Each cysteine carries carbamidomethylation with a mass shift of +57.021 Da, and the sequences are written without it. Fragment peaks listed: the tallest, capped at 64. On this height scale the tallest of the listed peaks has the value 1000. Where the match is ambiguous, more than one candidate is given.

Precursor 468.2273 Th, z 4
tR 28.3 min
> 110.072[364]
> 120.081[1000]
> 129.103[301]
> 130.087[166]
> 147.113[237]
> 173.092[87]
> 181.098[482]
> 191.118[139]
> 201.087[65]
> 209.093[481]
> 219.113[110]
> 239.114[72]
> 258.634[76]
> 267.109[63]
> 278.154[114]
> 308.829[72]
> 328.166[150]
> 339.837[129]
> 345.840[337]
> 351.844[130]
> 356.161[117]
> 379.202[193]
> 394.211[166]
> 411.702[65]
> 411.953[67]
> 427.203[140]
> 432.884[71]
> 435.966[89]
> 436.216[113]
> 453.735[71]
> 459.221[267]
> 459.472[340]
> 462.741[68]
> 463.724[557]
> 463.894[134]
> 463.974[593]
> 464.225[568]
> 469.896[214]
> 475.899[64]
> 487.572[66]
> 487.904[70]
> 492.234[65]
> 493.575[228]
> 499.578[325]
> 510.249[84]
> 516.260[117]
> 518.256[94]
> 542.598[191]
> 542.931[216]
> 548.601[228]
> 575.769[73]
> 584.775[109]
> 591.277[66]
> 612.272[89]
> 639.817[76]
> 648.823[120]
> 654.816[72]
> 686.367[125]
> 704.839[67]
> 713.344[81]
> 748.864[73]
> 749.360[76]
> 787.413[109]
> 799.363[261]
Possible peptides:
- EPFAEKDEHTGIHTMK: 99%
Formula: C81H124N22O27S
Calculated mass: 1868.8727 Da
Precursor mass error: +3.9 ppm
Cleavages seen: 14 of 15
Measured neutral mass: 1868.880 Da
Fragment assignments:
- 110.072: Imm-H
- 120.081: Imm-F
- 129.103: y1-H2O
- 130.087: y1-NH3
- 147.113: y1
- 173.092: int AE-CO
- 181.098: y3-H2O 2+
- 191.118: int FA-CO
- 201.087: int AE
- 209.093: b2-H2O
- 219.113: int FA
- 239.114: int HT
- 258.634: y4 2+
- 267.109: int EH
- 278.154: y2
- 308.829: y8 3+
- 351.844: y9 3+
- 356.161: b3-H2O
- 379.202: y3
- 394.211: y7 2+
- 411.702: y14 4+
- 411.953: y14 4+ 13C
- 427.203: b4-H2O
- 432.884: y11 3+
- 435.966: y15 4+
- 436.216: y15 4+ 13C
- 453.735: y8-H2O 2+
- 462.741: y8 2+
- 463.724: precursor-H2O 4+
- 463.974: precursor-NH3 4+
- 464.225: precursor-NH3 4+ 13C
- 475.899: y12 3+
- 499.578: y13 3+
- 516.260: y4
- 518.256: y9-H2O 2+
- 548.601: y14 3+
- 575.769: y10-H2O 2+
- 584.775: y10 2+
- 612.272: b11-H2O 2+
- 639.817: y11-H2O 2+
- 648.823: y11 2+
- 686.367: y6
- 713.344: y12 2+
- 748.864: y13 2+
- 749.360: y13 2+ 13C
- 787.413: y7
- 799.363: b7-H2O

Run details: Sample organism: Homo sapiens. The digesting enzyme was trypsin. Spectra were acquired by HCD fragmentation.